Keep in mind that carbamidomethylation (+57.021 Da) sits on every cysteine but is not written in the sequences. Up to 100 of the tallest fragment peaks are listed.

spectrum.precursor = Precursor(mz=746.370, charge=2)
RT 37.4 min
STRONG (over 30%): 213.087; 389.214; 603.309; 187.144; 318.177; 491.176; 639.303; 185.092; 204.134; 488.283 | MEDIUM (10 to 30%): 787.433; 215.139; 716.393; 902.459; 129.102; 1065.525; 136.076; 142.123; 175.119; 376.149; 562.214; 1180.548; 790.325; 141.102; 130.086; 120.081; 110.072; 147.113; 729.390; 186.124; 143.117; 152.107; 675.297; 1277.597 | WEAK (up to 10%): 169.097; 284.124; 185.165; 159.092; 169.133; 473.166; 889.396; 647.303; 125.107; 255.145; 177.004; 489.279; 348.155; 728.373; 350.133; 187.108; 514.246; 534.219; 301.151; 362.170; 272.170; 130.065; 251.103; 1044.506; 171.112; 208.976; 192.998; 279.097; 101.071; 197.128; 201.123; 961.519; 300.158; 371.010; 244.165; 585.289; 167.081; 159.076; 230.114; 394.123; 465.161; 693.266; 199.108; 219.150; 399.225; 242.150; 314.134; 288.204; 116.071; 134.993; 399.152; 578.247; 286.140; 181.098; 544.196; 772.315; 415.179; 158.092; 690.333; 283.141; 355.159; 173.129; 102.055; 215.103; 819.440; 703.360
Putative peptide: none found

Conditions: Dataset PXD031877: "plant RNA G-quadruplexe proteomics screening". The biological source of the sample is Arabidopsis thaliana. The peptides come from proteins digested with trypsin. Run on Q Exactive HF-X.